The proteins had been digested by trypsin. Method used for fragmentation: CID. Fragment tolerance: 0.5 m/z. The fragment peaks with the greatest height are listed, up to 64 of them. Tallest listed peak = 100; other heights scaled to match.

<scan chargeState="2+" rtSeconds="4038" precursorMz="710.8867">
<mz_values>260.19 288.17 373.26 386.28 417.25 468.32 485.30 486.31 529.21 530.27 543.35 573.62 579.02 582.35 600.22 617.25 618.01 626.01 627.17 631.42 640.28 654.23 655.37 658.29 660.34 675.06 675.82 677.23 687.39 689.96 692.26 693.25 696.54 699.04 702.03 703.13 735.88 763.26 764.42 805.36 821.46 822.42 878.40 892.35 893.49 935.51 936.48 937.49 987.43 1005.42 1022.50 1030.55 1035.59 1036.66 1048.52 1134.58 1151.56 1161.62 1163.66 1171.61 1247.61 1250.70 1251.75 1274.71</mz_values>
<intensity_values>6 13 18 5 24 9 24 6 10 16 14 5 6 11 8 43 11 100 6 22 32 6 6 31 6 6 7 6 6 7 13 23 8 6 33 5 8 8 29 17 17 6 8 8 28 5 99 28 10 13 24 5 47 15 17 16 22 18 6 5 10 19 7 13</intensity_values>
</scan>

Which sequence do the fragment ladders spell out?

With m/z 710.8867 and charge 2+, the precursor has a neutral mass of 1419.759 Da.

Series: y; read from: C-terminus; start: water plus a proton (19.018):
y2 260.19: +241.17 = a gap that may be K/Q + L/I (this step gives no order)
y3 373.26: +113.07 = L/I
y5 543.35: +170.09 = a gap that may be A + V, or G + L/I (this step gives no order)
y6 658.29: +114.94 = D
y7 821.46: +163.17 = Y
y8 936.48: +115.02 = D
y9 1035.59: +99.11 = V
y10 1163.66: +128.07 = K/Q
y11 1250.70: +87.04 = S
MH+ - last y ion: 170.07 = a gap that may be A + V, or G + L/I (this step gives no order)

b ions read from the N-terminal end; the starting point is a proton (1.007):
b 386.28: +385.27 = a gap, not read here
b 485.30: +99.02 = V
b 600.22: +114.92 = D
b 763.26: +163.04 = Y
b 878.40: +115.14 = D
b 935.51: +57.11 = G
b 1048.52: +113.01 = L/I
b 1161.62: +113.10 = L/I
b 1274.71: +113.09 = L/I
From the last b ion to the whole peptide (MH+ - H2O): 128.05 = K/Q

Combined: <gap 170.07>S(K/Q)VDYDGLLL(K/Q). These steps give only the mass of each gap. Read L as L or I.

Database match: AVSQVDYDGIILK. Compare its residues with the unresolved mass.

Gap 170.07 -> AV (170.106)
Calculated mass 1419.761 Da; observed 1419.759 Da.

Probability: 99%
Fragment assignments: 260.19 y2 +LK | 373.26 y3 +I | 543.35 y5 +GI | 658.29 y6 +D | 821.46 y7 +Y | 936.48 y8 +D | 1035.59 y9 +V | 1163.66 y10 +Q | 1250.70 y11 +S | 626.01 y11++ | 386.28 b4 | 485.30 b5 +V | 600.22 b6 +D | 763.26 b7 +Y | 878.40 b8 +D | 935.51 b9 +G | 1048.52 b10 +I | 1161.62 b11 +I | 1274.71 b12 +L | 1030.55 b10-H2O | 468.32 b5-NH3 or y4-H2O | 582.35 b6-H2O or y10++ | 702.03 p-H2O++ | 822.42 y7 iso1 | 937.49 y8 iso1 | 1036.66 y9 iso1 | 1251.75 y11 iso1